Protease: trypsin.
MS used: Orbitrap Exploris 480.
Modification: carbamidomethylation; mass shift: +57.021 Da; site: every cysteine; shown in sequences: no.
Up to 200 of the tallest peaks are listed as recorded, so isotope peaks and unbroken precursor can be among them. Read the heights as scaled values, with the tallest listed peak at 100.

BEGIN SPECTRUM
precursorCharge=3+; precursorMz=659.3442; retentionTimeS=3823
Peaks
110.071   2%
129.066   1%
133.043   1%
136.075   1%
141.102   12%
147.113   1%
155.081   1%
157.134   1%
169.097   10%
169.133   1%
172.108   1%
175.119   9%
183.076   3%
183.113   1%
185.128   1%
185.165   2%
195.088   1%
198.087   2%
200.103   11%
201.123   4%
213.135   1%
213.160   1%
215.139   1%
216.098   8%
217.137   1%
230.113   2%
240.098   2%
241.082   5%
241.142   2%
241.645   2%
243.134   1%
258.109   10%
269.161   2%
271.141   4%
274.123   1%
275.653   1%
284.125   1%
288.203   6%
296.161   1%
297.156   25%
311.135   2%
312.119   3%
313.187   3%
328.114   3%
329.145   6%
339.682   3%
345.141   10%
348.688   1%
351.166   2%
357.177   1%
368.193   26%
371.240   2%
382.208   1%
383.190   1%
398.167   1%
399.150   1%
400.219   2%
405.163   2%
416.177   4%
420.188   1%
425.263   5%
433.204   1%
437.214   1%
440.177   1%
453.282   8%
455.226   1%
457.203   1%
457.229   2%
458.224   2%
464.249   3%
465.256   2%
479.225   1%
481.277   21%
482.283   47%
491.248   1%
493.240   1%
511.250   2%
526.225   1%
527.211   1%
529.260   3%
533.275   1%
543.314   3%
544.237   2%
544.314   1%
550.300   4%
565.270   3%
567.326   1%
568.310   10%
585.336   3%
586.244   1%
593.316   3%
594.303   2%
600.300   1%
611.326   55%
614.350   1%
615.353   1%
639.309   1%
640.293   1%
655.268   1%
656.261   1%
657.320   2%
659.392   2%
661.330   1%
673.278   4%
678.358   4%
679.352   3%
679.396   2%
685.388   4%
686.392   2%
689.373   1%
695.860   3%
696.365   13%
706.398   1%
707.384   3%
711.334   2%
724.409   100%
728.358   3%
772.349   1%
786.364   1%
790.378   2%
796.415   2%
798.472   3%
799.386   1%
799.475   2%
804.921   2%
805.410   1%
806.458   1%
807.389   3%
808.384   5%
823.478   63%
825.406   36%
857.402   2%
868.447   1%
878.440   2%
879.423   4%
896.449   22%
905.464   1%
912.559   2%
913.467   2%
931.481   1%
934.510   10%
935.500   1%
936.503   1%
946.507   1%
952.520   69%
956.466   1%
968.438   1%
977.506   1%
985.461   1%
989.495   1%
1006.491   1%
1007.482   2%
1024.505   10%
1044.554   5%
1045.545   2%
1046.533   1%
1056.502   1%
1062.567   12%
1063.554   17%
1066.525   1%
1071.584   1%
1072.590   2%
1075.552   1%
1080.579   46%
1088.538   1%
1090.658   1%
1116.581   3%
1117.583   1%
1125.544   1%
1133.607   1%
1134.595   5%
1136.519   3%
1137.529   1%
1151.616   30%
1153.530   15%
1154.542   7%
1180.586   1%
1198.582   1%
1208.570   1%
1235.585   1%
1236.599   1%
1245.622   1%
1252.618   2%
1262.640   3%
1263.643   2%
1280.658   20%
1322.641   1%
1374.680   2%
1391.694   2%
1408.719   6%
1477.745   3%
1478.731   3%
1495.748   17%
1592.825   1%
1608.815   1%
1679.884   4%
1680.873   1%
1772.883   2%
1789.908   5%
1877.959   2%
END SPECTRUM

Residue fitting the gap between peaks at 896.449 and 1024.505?
Measured gap 128.056 versus residue mass 128.059: a match to glutamine (Q).

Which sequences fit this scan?
PAQALSQEAQEVLEGHLR (near certain, 99%)

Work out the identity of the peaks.
724.409: y6; 952.520: y8; 823.478: y7; 611.326: y5; 482.283: y4; 1080.579: y9; 825.406: b8; 1151.616: y10; 368.193: b4; 297.156: b3; 896.449: b9; 481.277: b5; 1280.658: y11; 1495.748: y13; 1063.554: y9-NH3; 696.365: b7; 141.102: a2; 1062.567: y9-H2O; 200.103: internal-AQ; 934.510: y8-H2O; 258.109: internal-QE; 169.097: b2; 1024.505: b10; 568.310: b6; 345.141: internal-SQE; 175.119: y1; 216.098: internal-SQ; 453.282: a5; 1408.719: y12; 329.145: internal-QEA; 288.203: y2; 1134.595: y10-NH3; 808.384: b8-NH3; 425.263: y3; 1789.908: y16-H2O; 1679.884: y15; 550.300: b6-H2O; 201.123: internal-LS; 271.141: internal-AQA; 416.177: internal-SQEA; 678.358: b7-H2O; 879.423: b9-NH3; 1136.519: b11-NH3; 464.249: b5-NH3; 1478.731: y13-NH3; 313.187: internal-QAL; 1262.640: y11-H2O; 707.384: y6-NH3; 593.316: y5-H2O; 695.860: y12-H2O(2+); 311.135: internal-QEA-H2O; 1263.643: y11-H2O M+1; 594.303: y5-NH3; 1007.482: b10-NH3; 1252.618: b12; 400.219: internal-QALS; 240.098: internal-QE-H2O; 1391.694: y12-NH3; 804.921: y14(2+); 458.224: internal-LSQE; 878.440: b9-H2O; 269.161: a3; 351.166: b4-NH3; 198.087: internal-SQ-H2O; 230.113: internal-QE-CO; 241.645: y4(2+); 185.165: internal-VL-CO; 110.071: immonium H; 465.256: b5-NH3 M+1; 437.214: internal-LEGH; 183.113: internal-LS-H2O; 243.134: internal-LE; 195.088: internal-GH; 868.447: a9; 213.135: y3(2+); 806.458: y7-NH3; 185.128: internal-AL; 931.481: y17-NH3(2+); 172.108: internal-AQ-CO; 157.134: internal-AL-CO; 357.177: internal-QEV; 213.160: internal-VL; 706.398: y6-H2O; 215.139: internal-LE-CO; 457.203: internal-QEAQ; 1133.607: y10-H2O; 935.500: y8-NH3; 1006.491: b10-H2O; 936.503: y8-NH3 M+1; 1235.585: b12-NH3; 1680.873: y15 M+1; 1137.529: b11-NH3 M+1; 1236.599: b12-NH3 M+1

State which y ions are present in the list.
y1, y2, y3, y4, y5, y6, y7, y8, y9, y10, y11, y12, y13, y14 and y15.

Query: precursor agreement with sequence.
Theoretical m/z 659.3447; mass error -0.8 ppm.

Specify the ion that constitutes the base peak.
Peak at m/z 724.409, assigned y6: the last 6 residues (LEGHLR), charge 1+.

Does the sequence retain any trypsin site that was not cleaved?
Count: 0.